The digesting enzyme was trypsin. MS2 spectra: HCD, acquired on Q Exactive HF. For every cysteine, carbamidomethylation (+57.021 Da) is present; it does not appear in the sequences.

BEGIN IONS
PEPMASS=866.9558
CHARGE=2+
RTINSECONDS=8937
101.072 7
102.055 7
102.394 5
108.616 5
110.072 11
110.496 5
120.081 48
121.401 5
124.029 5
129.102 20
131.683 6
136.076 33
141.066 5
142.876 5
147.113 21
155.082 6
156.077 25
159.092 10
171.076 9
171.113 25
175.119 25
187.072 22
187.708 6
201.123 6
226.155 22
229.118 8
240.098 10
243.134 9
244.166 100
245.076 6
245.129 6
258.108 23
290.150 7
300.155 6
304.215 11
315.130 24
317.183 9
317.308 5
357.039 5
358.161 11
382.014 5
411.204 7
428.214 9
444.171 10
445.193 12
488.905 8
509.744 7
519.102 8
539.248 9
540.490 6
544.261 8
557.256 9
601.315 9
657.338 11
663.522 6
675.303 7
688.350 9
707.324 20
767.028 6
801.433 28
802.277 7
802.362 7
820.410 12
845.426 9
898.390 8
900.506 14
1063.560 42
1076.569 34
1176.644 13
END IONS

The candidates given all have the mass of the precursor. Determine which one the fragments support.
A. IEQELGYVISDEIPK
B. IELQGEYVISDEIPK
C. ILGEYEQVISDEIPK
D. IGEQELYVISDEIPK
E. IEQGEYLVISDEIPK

D, sequence IGEQELYVISDEIPK. Matched ions (b and y): 8 for A, 8 for B, 6 for C, 12 for D and 10 for E.

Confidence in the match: 99%
Ion assignments: 147.11: y1, 244.17: y2, 601.32: y5, 688.35: y6, 801.43: y7, 900.51: y8, 1063.56: y9, 1176.64: y10, 171.11: b2, 300.16: b3, 428.21: b4, 557.26: b5, 129.10: y1-H2O, 226.16: y2-H2O, 539.25: b5-H2O, 315.13: int GEQ, 358.16: int DEI, 444.17: int GEQE, 445.19: int ISDE, 101.07: imm. Q, 102.06: imm. E, 136.08: imm. Y